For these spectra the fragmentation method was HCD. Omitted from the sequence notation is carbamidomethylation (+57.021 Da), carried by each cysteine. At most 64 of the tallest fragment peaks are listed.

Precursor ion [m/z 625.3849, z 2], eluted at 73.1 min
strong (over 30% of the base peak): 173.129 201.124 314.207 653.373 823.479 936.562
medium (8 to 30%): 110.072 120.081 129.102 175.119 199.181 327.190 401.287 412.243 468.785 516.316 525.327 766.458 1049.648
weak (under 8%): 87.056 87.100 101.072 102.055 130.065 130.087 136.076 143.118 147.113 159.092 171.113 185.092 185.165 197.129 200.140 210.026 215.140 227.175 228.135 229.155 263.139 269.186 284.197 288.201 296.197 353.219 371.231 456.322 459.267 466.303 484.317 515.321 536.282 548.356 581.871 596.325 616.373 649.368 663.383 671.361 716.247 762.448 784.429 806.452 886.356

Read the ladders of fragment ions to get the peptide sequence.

Given a precursor m/z of 625.3849 and a charge of 2+, the neutral mass equals 1248.755 Da.

y ladder (C-terminus first), start = water + proton (19.018):
y1 175.119: +156.101 = R
y2 288.201: +113.082 = L/I
y3 401.287: +113.086 = L/I
y4 516.316: +115.029 = D
y5 653.373: +137.057 = H
y6 766.458: +113.085 = L/I
y7 823.479: +57.021 = G
y8 936.562: +113.083 = L/I
y9 1049.648: +113.086 = L/I
Delta (MH+ - last y): 200.11 = possibly L/I + S, or T + V (order not shown)

Starting from a proton (1.007), the b series reads from the N-terminus:
b2 201.124: +200.117 = possibly L/I + S, or T + V (order not shown)
b3 314.207: +113.083 = L/I
b5 484.317: +170.110 = possibly A + V, or G + L/I (order not shown)

These singly charged ions give only part of the sequence: [200.117 Da]LLGLHDLLR. Any L could be I.

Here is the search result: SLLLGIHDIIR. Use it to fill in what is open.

SL accounts for the 200.117 gap (calc. 200.116).
The peptide's calculated mass is 1248.755 Da.

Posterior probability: 99%
Fragment annotation: 110.072 -> imm. H | 143.118 -> int LG-CO | 171.113 -> int LG | 173.129 -> a2 | 175.119 -> y1 | 199.181 -> int LL-CO | 201.124 -> b2 | 227.175 -> int LL | 284.197 -> int LLG | 288.201 -> y2 | 296.197 -> b3-H2O | 314.207 -> b3 | 327.190 -> y5^2 | 401.287 -> y3 | 412.243 -> y7^2 | 456.322 -> a5 | 466.303 -> b5-H2O | 468.785 -> y8^2 | 484.317 -> b5 | 516.316 -> y4 | 525.327 -> y9^2 | 581.871 -> y10^2 | 653.373 -> y5 | 766.458 -> y6 | 806.452 -> y7-NH3 | 823.479 -> y7 | 936.562 -> y8 | 1049.648 -> y9